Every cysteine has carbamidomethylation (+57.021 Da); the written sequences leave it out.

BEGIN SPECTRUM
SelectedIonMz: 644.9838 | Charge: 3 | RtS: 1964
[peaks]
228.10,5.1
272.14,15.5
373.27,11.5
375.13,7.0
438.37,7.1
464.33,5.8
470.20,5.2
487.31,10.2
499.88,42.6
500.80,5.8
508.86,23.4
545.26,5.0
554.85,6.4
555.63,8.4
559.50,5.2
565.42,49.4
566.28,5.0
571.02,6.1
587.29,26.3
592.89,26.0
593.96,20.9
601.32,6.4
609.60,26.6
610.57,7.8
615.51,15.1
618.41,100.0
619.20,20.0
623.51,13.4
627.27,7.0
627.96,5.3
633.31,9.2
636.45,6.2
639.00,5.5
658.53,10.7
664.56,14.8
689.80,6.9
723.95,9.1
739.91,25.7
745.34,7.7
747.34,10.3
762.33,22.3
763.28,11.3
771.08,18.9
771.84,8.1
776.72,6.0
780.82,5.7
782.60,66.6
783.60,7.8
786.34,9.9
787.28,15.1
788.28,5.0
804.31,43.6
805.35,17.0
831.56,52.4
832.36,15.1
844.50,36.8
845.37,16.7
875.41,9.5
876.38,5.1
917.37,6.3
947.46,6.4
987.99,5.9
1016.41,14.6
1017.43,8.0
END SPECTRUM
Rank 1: VQM[Oxidation]PCLVTALGEMNTPR
Conf.: firm, 99%
PTMs: oxidation on M3 | Mass error: +1.5 ppm | Bond coverage: 11 of 16 | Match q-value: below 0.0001 | Precursor neutral mass: 1931.930 Da
Fragment annotation: [(272.14, "y2"), (373.27, "y3"), (487.31, "y4"), (618.41, "y5"), (747.34, "y6"), (804.31, "y7"), (545.26, "y10++"), (228.10, "b2"), (375.13, "b3"), (745.34, "b6"), (1016.41, "b9"), (508.86, "b9++"), (565.42, "b10++"), (658.53, "b12++"), (723.95, "b13++"), (780.82, "b14++"), (831.56, "b15++"), (470.20, "y4-NH3"), (601.32, "y5-NH3"), (786.34, "y7-H2O"), (787.28, "y7-NH3"), (464.33, "b8-H2O++"), (499.88, "b9-H2O++"), (844.50, "b7 or y15-H2O++"), (788.28, "y7-NH3 isotope"), (805.35, "y7 isotope"), (1017.43, "b9 isotope")]

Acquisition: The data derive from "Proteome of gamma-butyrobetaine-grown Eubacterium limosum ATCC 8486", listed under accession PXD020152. Species sampled: Eubacterium limosum. Proteome of Eubacterium limosum grown on gamma-butyrobetaine to identify enzymes for its demethylation. Four biological replicate cultures were analyzed; comparison to lactate-grown cells comes from earlier datasets. Sample details: strain: ATCC 8486; genome: CP019962.1; material: cells; treatment: gamma-butyrobetaine as growth substrate; dose: 50 mM; medium: defined anaerobic low salt medium. Cleavage enzyme: trypsin. Instrument for these spectra: Orbitrap Fusion. Expect fragment mass errors of up to 0.5 m/z.